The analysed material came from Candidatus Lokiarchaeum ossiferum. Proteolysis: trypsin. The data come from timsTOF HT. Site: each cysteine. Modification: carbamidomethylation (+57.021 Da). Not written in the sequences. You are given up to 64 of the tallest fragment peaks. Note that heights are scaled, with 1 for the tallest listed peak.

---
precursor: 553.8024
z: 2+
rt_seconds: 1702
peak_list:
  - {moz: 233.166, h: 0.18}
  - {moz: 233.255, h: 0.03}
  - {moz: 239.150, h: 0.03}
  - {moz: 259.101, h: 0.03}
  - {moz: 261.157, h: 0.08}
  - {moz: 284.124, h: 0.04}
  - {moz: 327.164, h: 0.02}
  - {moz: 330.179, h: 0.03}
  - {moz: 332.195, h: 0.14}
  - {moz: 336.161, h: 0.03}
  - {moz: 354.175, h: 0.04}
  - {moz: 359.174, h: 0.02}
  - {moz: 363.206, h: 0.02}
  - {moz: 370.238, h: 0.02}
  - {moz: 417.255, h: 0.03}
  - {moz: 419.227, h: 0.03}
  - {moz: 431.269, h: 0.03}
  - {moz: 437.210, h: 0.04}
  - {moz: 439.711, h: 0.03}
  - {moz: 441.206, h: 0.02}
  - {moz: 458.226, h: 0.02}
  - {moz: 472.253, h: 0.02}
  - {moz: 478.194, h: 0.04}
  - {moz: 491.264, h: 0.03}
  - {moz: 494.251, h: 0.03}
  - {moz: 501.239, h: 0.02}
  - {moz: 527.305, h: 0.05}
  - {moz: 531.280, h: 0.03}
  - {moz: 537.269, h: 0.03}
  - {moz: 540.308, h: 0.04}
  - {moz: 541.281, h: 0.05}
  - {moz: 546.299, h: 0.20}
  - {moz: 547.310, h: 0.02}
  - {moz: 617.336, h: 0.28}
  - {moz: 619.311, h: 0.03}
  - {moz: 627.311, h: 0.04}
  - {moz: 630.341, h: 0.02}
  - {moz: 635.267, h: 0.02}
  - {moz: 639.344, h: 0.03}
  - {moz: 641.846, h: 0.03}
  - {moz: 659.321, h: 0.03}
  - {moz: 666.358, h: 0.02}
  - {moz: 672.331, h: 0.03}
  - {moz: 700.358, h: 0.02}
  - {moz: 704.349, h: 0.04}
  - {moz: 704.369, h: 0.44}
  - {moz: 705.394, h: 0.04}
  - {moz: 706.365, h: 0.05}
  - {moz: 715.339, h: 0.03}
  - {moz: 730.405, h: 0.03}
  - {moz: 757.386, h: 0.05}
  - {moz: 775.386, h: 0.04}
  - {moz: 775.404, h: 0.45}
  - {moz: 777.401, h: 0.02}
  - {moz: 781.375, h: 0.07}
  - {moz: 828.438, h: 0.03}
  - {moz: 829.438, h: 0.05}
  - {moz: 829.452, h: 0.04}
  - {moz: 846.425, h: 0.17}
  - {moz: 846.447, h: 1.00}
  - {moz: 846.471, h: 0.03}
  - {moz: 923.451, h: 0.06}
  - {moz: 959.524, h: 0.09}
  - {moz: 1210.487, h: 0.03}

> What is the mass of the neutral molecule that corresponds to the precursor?
It is 1105.590 Da, since (m/z − 1.00728) × 2 gives that value.

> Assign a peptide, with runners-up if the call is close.
FIAASAASNVR [confident]

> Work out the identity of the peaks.
546.299 (y5), 617.336 (y6), 704.369 (y7), 775.404 (y8), 846.447 (y9), 959.524 (y10), 261.157 (b2), 332.195 (b3), 757.386 (y8-18), 828.438 (y9-18), 472.253 (b5-18), 233.166 (a2)

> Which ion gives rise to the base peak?
m/z 846.447 represents y9, namely the last 9 residues (AASAASNVR), charge 1+.

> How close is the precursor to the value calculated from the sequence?
The m/z calculates to 553.8013, so the error is +2.0 ppm.

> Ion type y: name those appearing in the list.
y5, y6, y7, y8, y9 and y10.

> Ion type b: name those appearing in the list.
b2 and b3.